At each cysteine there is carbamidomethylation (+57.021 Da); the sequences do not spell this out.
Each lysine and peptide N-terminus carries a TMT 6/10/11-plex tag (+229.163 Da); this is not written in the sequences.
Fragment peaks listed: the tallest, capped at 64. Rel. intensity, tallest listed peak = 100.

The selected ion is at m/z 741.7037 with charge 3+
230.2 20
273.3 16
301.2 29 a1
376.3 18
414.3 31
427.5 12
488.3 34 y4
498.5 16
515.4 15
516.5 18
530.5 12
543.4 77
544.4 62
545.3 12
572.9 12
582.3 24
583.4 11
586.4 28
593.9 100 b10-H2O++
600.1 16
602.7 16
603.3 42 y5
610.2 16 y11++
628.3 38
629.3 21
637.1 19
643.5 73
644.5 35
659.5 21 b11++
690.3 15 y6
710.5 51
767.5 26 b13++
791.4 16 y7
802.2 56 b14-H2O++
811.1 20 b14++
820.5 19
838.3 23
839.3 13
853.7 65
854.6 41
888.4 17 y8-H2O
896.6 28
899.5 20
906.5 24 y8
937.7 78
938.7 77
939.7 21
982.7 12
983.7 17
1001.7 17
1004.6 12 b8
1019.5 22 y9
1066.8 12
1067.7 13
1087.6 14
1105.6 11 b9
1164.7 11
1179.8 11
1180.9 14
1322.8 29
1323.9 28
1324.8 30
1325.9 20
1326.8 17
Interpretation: VVFGDADATVLDTSDPESR (90%)
Modifications: only the fixed ones; Elemental formula: C92[13C]4H152N23[15N]O36; Monoisotopic mass: 2222.0906 Da; Explained intensity: 26%; Cleavages seen: 8 of 18; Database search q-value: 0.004; Observed mass: 2222.089 Da

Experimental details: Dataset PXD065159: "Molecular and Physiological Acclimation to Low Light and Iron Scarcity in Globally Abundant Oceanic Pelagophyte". Organism of origin: Pelagomonas calceolata. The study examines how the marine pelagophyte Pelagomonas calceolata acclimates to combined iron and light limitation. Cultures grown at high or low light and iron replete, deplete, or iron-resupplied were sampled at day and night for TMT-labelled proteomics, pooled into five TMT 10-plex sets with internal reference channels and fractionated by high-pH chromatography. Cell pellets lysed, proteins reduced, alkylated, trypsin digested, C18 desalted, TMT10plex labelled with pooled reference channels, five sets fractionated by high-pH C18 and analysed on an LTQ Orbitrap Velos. The sample: strain: CCMP1756; material: cells; medium: Aquil synthetic seawater; mixed conditions: iron replete, deplete and resupply at high and low light, day and night, plus pooled reference; fraction: 4. Proteolysis was carried out with trypsin. Spectra were recorded on LTQ Orbitrap Velos using CID fragmentation. Low-resolution MS/MS; allow 0.5 m/z on fragment masses.